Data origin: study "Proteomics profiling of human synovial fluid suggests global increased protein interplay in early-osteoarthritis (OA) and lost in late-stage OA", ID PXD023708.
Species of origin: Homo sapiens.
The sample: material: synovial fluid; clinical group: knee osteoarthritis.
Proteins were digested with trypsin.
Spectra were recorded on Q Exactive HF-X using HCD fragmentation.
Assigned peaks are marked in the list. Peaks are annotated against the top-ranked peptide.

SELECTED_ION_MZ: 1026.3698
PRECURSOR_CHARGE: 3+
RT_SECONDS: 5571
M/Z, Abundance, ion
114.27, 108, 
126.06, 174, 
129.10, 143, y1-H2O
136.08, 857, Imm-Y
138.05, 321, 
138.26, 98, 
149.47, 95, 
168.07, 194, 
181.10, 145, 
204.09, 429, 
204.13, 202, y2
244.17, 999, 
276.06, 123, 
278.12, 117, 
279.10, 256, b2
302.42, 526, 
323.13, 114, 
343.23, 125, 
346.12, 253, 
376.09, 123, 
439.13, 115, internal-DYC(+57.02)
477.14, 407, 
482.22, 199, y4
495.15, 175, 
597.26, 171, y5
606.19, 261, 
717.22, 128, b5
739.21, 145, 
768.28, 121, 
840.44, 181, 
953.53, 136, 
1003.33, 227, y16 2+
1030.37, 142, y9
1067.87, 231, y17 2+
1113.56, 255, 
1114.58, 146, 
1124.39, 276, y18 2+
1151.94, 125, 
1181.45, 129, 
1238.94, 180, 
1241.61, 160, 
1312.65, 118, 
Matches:
* YDYC(+57.02)DILEC(+57.02)EEEC(+57.02)MHC(+57.02)SGEN(+0.98)YDGK (confidence 0.90)
Theoretical neutral mass: 3076.0813 Da | Mass error: +2.0 ppm | Share of listed intensity explained: 31% | Backbone bonds with an ion: 9 of 23 | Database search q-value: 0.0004 | Neutral mass: 3076.088 Da